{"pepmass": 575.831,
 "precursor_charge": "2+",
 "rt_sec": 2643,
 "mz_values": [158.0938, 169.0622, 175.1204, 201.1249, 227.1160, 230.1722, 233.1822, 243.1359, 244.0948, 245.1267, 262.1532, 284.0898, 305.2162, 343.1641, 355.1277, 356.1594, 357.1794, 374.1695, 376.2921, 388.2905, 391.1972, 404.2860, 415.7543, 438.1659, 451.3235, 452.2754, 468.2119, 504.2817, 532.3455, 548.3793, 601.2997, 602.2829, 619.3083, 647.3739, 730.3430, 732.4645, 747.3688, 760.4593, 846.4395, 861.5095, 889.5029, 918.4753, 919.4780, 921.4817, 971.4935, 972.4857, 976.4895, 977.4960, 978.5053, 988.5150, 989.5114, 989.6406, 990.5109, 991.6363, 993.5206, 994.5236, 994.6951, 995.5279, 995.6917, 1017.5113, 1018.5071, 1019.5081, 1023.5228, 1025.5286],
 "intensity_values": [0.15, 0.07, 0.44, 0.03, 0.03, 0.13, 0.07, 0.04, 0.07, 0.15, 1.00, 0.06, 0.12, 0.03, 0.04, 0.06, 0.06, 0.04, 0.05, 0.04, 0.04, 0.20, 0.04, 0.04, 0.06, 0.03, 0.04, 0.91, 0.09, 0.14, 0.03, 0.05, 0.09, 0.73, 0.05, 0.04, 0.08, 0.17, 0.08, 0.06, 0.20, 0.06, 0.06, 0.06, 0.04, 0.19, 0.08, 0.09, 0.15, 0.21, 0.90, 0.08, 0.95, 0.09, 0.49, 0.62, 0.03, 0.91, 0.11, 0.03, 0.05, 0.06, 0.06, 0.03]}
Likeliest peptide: (tmtpro)-VQDLESR [secure]
Molecular formula: C42[13C]7H84N12[15N]2O17
Theoretical neutral mass: 1149.6314 Da
Measured neutral mass: 1149.647 Da
Assignments:
175.1204: y1 +R
262.1532: y2 +S
391.1972: y3 +E
504.2817: y4 +L
619.3083: y5 +D
747.3688: y6 +Q
404.2860: b1 +(tmtpro)-V
532.3455: b2 +Q
647.3739: b3 +D
760.4593: b4 +L
889.5029: b5 +E
158.0938: y1-NH3
245.1267: y2-NH3
374.1695: y3-NH3
601.2997: y5-H2O
602.2829: y5-NH3
730.3430: y6-NH3
376.2921: a1
732.4645: a4
861.5095: a5
357.1794: QDL internal
305.2162: intact tag

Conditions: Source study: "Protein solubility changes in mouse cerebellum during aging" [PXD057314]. Species of origin: Mus musculus. The sample: run type: fraction series; material: cerebellum; fraction: 42. Digestion was done with trypsin. The peptide ions were fragmented by HCD; the mass spectrometer was Orbitrap Exploris 480.